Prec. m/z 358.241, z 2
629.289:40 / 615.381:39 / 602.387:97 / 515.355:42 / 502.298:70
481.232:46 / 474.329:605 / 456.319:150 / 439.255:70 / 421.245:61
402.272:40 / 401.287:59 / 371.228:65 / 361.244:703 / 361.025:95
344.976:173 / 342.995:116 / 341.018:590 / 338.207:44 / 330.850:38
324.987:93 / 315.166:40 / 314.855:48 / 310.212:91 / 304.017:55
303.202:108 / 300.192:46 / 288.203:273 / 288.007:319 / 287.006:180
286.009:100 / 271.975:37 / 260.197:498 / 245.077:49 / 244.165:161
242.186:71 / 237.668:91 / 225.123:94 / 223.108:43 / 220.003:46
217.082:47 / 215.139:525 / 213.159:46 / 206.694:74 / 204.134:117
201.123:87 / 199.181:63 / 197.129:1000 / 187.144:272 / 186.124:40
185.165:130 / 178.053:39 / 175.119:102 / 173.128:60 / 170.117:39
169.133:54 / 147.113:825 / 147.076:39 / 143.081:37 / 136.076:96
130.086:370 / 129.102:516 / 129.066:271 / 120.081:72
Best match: LSLVVGK (prob. 99%)
PTMs: none | Formula: C33H62N8O9 | Bonds covered: 6 of 6 | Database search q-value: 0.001 | Neutral mass: 714.467 Da
What each peak is: 147.113 -> y1, 204.134 -> y2, 303.202 -> y3, 402.272 -> y4, 515.355 -> y5, 602.387 -> y6, 201.123 -> b2, 129.102 -> y1-H2O, 130.086 -> y1-NH3, 186.124 -> y2-H2O, 173.128 -> a2

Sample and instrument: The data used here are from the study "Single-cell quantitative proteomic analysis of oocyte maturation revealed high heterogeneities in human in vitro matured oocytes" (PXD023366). Species: Homo sapiens. Sample details: material: oocyte (single cell); time: germinal vesicle stage; treatment: none (immature). The protease here was trypsin. For these measurements the instrument was Q Exactive HF and fragmentation was done by HCD.